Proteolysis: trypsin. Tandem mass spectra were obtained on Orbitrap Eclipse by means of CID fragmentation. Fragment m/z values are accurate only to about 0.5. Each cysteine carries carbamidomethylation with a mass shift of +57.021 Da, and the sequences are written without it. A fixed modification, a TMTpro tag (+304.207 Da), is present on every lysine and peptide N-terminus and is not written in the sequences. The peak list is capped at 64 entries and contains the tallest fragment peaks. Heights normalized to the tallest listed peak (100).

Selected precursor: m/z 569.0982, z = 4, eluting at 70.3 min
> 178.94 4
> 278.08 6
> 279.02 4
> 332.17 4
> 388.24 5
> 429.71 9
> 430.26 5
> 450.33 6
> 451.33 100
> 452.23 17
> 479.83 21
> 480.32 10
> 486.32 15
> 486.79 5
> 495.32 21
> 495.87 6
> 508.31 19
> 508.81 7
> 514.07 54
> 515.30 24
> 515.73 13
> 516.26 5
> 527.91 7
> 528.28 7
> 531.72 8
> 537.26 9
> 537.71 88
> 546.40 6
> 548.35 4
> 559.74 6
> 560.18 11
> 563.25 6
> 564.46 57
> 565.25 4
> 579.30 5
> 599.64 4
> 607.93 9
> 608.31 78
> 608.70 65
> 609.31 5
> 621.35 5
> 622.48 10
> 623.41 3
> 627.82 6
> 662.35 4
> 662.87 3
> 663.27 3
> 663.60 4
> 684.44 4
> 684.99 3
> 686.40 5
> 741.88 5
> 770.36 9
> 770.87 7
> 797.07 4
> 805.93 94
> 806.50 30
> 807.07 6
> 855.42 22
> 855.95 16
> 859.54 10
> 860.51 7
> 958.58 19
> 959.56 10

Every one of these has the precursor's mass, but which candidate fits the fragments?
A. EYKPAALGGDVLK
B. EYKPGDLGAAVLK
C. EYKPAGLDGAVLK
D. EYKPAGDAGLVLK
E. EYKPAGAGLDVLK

The answer is C.

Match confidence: 0.99
Annotation: 451.33 is y1+, 452.23 is y1+ 13C, 515.73 is b3++, 546.40 is y2-H2O+, 564.46 is y2+, 579.30 is b2-H2O+, 684.44 is b7++, 741.88 is b8++, 770.36 is b9++, 805.93 is b10++, 855.42 is b11++